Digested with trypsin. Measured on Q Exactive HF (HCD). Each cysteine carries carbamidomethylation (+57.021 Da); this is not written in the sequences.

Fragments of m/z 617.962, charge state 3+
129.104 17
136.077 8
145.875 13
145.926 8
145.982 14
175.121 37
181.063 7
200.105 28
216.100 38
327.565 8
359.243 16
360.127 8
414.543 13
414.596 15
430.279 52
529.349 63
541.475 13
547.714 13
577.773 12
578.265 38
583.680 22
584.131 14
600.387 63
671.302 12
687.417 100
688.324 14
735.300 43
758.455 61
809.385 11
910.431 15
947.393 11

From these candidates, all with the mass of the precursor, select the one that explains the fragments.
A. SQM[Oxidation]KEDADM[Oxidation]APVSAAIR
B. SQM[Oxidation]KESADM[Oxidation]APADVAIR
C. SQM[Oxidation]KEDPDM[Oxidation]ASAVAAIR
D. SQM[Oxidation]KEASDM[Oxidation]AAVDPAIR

Selected: C, SQM[Oxidation]KEDPDM[Oxidation]ASAVAAIR. Ion matches (b and y): 5 for A, 3 for B, 11 for C and 3 for D.

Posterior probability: 0.99
Identified fragments:
- 687.42: y7
- 600.39: y6
- 529.35: y5
- 758.46: y8
- 430.28: y4
- 735.30: b6
- 216.10: b2
- 175.12: y1
- 359.24: y3
- 547.71: b9++
- 671.30: b6-CH4SO
- 947.39: b8
- 360.13: internal PDM[Oxidation]